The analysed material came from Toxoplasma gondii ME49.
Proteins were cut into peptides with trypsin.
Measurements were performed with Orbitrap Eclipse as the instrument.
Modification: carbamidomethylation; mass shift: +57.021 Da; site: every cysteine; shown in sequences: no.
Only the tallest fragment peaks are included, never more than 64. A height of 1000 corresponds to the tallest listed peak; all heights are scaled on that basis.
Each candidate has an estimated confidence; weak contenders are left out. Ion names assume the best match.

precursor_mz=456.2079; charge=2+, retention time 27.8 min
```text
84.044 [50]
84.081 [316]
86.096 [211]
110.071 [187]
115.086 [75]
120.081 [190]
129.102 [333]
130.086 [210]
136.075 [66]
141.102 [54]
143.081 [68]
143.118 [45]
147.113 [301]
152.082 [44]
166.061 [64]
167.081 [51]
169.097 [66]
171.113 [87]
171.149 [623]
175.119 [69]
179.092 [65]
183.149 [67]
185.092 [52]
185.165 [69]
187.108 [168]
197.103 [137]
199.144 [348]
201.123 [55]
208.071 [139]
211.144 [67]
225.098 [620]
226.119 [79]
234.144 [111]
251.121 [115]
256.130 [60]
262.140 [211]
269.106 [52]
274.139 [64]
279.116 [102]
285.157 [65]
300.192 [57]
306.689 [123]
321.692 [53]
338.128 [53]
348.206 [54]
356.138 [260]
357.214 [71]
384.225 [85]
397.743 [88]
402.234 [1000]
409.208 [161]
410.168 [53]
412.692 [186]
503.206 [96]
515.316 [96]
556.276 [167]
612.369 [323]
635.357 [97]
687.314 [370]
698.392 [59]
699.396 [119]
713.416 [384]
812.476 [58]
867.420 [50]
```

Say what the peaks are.
immonium K-NH3 (84.081) | immonium H (110.071) | immonium F (120.081) | y1-H2O (129.102) | y1-NH3 (130.086) | y1 (147.113) | a2 (197.103) | b2 (225.098) | y2 (262.140) | b3-H2O (338.128) | b3 (356.138) | y3 (409.208) | int FFD (410.168) | y6++ (412.692) | b4 (503.206) | y4 (556.276) | y5 (687.314)

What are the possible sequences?
1) SHMFFDK: 99%
Probable second peptide in the scan: VVTPIPASK, 2+, precursor 456.28. Ions: b2 (199.144) | y2 (234.144) | b3 (300.192) | y4 (402.234) | y5 (515.316) | y6 (612.369) | y7 (713.416)